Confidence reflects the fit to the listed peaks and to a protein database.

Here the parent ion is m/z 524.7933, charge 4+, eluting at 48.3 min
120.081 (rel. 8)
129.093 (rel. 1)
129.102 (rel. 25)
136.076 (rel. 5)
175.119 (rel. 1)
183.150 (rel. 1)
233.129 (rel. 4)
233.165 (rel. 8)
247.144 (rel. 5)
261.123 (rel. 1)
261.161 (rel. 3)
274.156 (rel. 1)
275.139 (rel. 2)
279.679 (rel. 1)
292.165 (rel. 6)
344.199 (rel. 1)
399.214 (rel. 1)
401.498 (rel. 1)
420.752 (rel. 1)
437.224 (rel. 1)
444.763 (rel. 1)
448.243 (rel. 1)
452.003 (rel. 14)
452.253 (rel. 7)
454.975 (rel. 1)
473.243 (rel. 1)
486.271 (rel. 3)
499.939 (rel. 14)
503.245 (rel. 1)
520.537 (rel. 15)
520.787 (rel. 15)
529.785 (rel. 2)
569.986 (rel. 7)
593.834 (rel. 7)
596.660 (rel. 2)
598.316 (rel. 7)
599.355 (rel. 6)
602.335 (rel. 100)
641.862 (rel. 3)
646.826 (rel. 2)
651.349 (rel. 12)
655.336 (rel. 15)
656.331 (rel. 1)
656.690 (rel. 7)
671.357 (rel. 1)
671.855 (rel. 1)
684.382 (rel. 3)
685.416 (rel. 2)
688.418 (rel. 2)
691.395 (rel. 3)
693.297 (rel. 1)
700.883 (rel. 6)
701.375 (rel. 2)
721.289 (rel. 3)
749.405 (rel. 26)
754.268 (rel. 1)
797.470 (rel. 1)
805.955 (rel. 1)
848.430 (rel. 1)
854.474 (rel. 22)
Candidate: KYPPLPVDKLEEEINRR
Reliability: confident
Theoretical neutral mass: 2095.1426 Da
Mass error: +0.7 ppm
Backbone bonds with an ion: 13 of 16
Protein match: Receptor-type tyrosine-protein phosphatase alpha (PTPRA, P18433)
Location: 217-233
Protein's organism: Homo sapiens
Neutral mass: 2095.144 Da
Residues the ladder does not order: I14-R16
Labelled peaks: imm(Y) (136.076), y1 (175.119), YP-CO internal (233.129), YP internal (261.123), b2-H2O (274.156), b2-NH3 (275.139), y4 2+ (279.679), b2 (292.165), y5 2+ (344.199), y15 4+ (452.003), y15 4+ 13C (452.253), y7 2+ (473.243), b4 (486.271), y12 3+ (499.939), precursor-NH3 4+ (520.537), precursor-NH3 4+ 13C (520.787), y8 2+ (529.785), y14 3+ (569.986), y9 2+ (593.834), b5 (599.355), y15 3+ (602.335), y10 2+ (651.349), y16 3+ (656.690), y11 2+ (700.883), y12 2+ (749.405), y13 2+ (805.955), y14 2+ (854.474)

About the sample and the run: Species: Homo sapiens. Digestion was done with trypsin. Fragmentation: HCD.